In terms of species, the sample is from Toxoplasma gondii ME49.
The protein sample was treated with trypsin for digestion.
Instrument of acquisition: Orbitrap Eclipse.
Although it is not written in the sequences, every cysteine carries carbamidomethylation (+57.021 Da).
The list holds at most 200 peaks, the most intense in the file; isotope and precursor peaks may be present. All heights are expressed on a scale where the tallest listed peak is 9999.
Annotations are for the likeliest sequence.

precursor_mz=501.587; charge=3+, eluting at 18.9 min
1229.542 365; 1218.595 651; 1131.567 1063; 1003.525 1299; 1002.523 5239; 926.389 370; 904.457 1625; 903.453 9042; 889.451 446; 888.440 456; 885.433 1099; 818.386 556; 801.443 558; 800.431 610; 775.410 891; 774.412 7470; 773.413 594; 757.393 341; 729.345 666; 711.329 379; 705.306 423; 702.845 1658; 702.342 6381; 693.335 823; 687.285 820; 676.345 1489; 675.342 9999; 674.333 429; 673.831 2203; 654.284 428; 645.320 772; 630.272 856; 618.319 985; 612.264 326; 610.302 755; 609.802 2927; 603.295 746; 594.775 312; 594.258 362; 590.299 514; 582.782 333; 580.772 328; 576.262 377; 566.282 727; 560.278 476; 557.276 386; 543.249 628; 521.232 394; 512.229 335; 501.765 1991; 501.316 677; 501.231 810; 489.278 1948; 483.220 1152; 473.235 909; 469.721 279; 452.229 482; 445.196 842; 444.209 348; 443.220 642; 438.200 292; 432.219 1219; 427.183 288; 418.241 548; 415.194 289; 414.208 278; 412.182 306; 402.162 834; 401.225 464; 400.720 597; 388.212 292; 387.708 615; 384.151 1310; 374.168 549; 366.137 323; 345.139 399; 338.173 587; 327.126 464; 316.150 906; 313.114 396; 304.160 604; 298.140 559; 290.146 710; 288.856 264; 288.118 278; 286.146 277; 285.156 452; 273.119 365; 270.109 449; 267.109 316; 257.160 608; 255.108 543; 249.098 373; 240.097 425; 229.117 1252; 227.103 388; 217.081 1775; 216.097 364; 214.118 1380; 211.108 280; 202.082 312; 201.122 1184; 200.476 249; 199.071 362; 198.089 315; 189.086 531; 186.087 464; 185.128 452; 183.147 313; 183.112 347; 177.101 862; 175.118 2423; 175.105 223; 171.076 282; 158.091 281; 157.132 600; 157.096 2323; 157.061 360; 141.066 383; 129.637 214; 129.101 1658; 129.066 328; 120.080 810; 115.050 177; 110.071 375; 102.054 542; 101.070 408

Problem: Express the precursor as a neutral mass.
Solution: Using (m/z − 1.00728) × 3, the mass is 1501.739 Da.

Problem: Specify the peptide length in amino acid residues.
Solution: The peptide has 15 residues.

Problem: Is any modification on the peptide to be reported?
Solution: No modifications to list.

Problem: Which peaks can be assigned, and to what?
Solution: internal-GA-CO = 101.070, imm. E = 102.054, internal-GG = 115.050, internal-GA = 129.066, a2+ = 129.101, b2+ = 157.096, y1-NH3+ = 158.091, y1+ = 175.118, internal-GGA = 186.087, internal-SE-CO = 189.086, internal-GAS-H2O = 198.089, internal-SE-H2O = 199.071, internal-EV-CO = 201.122, internal-EV-H2O = 211.108, b3+ = 214.118, internal-GAS = 216.097, internal-SE = 217.081, internal-EV = 229.117, a4+ = 257.160, internal-ASE-H2O = 270.109, y2-NH3+ = 273.119, b4+ = 285.156, internal-ASE = 288.118, y2+ = 290.146, internal-SEV-H2O = 298.140, internal-SEV = 316.150, y6++ = 338.173, internal-GASE = 345.139, y7++ = 387.708, y7++ isotope = 388.212, y3+ = 418.241, y8-H2O++ = 443.220, internal-EAKD = 444.209, internal-SEVE = 445.196, y8++ = 452.229, b6-H2O+ = 483.220, y4+ = 489.278, y10-H2O++ = 557.276, y10++ = 566.282, y11++ = 609.802, y11++ isotope = 610.302, y5+ = 618.319, y12++ = 645.320, y13++ = 673.831, y13++ isotope = 674.333, y6+ = 675.342, y6+ isotope = 676.345, y14-H2O++ = 693.335, y14++ = 702.342, y14++ isotope = 702.845, b8-H2O+ = 711.329, b8+ = 729.345, y7+ = 774.412, y7+ isotope = 775.410, b10+ = 885.433, y8+ = 903.453, y8+ isotope = 904.457, y9+ = 1002.523, y9+ isotope = 1003.525, y10+ = 1131.567, y11+ = 1218.595

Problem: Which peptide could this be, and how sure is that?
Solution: VGGASEVEVGEAKDR 99%